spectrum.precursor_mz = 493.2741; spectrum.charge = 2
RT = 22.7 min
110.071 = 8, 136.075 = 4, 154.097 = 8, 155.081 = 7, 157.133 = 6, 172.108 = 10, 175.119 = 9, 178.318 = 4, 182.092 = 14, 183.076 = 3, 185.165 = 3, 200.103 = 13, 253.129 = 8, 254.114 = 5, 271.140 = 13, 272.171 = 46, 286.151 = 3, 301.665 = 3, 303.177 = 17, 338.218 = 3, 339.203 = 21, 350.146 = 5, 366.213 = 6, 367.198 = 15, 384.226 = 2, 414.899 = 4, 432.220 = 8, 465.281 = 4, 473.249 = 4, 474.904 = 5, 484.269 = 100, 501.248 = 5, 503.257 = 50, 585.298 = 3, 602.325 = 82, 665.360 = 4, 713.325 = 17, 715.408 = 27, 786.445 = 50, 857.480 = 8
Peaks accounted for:
a2: 172.108
y1: 175.119
b2-H2O: 182.092
b2-NH3: 183.076
b2: 200.103
b3-H2O: 253.129
b3-NH3: 254.114
b3: 271.140
y2-NH3: 286.151
y5++: 301.665
y2: 303.177
b4-H2O: 366.213
b4-NH3: 367.198
b4: 384.226
y3: 432.220
b5-H2O: 465.281
p-H2O++: 484.269
y4: 503.257
y5-NH3: 585.298
y5: 602.325
b7-H2O: 665.360
y6: 715.408
y7: 786.445
y8: 857.480
Possible identities: {"QAAIVAEQR": "99%"}
Monoisotopic mass: 984.5352 Da
Matched intensity: 75%
Bond coverage: 8 of 8
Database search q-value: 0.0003
Measured neutral mass: 984.534 Da
Residues the ladder does not order: none

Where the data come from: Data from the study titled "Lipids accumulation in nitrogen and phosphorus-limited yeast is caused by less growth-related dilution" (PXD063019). Species listed for the study: Yarrowia lipolytica and Rhodotorula toruloides. Recorded for this sample: strain: IFO0880; material: cells; method: label-free data-dependent acquisition, Orbitrap Fusion Lumos. Protease for the digest: trypsin. Ions fragmented via HCD.